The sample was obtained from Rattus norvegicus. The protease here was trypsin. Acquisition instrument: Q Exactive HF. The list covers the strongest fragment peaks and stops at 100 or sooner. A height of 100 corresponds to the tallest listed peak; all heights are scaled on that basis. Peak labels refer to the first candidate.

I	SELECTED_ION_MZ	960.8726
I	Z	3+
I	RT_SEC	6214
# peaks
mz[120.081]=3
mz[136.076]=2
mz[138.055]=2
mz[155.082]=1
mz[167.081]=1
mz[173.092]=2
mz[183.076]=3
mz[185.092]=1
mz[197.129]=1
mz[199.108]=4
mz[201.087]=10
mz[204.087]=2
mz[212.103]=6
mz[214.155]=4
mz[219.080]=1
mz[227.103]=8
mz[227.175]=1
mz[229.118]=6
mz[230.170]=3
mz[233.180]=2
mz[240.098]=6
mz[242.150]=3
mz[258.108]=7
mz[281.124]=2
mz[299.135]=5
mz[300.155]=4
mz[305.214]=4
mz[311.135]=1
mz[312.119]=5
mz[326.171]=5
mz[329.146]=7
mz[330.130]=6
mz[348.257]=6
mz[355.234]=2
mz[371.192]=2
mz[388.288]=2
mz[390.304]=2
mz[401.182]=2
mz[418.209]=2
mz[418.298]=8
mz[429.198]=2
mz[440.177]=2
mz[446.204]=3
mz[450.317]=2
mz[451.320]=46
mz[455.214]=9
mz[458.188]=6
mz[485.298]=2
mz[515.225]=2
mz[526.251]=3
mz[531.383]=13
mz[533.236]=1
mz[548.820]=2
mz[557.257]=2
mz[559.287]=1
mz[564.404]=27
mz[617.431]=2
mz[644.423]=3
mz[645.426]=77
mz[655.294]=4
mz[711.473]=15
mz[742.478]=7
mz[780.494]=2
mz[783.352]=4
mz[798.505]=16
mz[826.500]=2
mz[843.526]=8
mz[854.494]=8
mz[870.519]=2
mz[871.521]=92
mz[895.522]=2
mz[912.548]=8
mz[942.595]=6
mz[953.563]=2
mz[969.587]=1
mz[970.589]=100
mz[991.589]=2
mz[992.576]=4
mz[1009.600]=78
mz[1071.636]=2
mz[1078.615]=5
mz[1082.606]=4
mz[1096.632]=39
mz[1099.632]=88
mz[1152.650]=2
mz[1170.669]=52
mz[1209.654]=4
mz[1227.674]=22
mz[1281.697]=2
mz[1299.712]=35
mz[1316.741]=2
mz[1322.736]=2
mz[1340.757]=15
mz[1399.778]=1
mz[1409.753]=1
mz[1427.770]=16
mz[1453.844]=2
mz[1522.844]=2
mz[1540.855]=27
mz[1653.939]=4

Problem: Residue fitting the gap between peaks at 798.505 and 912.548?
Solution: The step is 114.043; asparagine (N) has residue mass 114.043 and matches it.

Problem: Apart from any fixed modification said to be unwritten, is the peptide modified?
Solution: Yes. To be listed: a TMTpro tag on the N-terminus and a TMTpro tag on K20.

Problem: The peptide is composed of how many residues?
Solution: Peptide length = 20 residues.

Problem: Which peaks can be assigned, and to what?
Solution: F immonium at 120.081, int. SP-H2O at 167.081, int. EA-CO at 173.092, int. EA-H2O at 183.076, int. SP at 185.092, int. PE-CO at 199.108, int. EA at 201.087, int. NP at 212.103, int. QI-CO at 214.155, int. MS at 219.080, int. PE at 227.103, int. IL at 227.175, int. EV at 229.118, int. EQ-H2O at 240.098, int. QI at 242.150, int. EQ at 258.108, int. SPN-H2O at 281.124, int. SPN at 299.135, int. VEA at 300.155, whole tag at 305.214, int. AEQ-H2O at 311.135, int. EAE-H2O at 312.119, int. PEV at 326.171, int. AEQ at 329.146, int. EAE at 330.130, int. QIL at 355.234, int. EQI at 371.192, a1 at 390.304, b1 at 418.298, int. EVEA at 429.198, int. PNSF at 446.204, y1 at 451.320, int. PEVE at 455.214, int. EAEQ at 458.188, int. PEVEA at 526.251, b2 at 531.383, y7++ at 548.820, int. PNSFI at 559.287, y2 at 564.404, a3 at 617.431, b3 at 645.426, int. PEVEAE at 655.294, y3 at 711.473, b4 at 742.478, y4-H2O at 780.494, y4 at 798.505, a5 at 843.526, b5-NH3 at 854.494, b5 at 871.521, y5-NH3 at 895.522, y5 at 912.548, a6 at 942.595, b6-NH3 at 953.563, b6 at 970.589, y6-H2O at 991.589, y6-NH3 at 992.576, y6 at 1009.600, a7 at 1071.636, y7-H2O at 1078.615, b7-NH3 at 1082.606, y7 at 1096.632, b7 at 1099.632, b8-H2O at 1152.650, b8 at 1170.669, y8-H2O at 1209.654, y8 at 1227.674, b9-H2O at 1281.697, b9 at 1299.712, y9-H2O at 1322.736, y9 at 1340.757, a10 at 1399.778, b10-H2O at 1409.753, b10 at 1427.770, y10 at 1453.844, b11-H2O at 1522.844, b11 at 1540.855, b12 at 1653.939

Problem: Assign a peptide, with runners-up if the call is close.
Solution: (+304.21)-LLNPEVEAEQILMSPNSFIK(+304.21) (confidence 99%)

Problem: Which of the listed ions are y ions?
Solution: y1, y2, y3, y4, y5, y6, y7, y8, y9 and y10.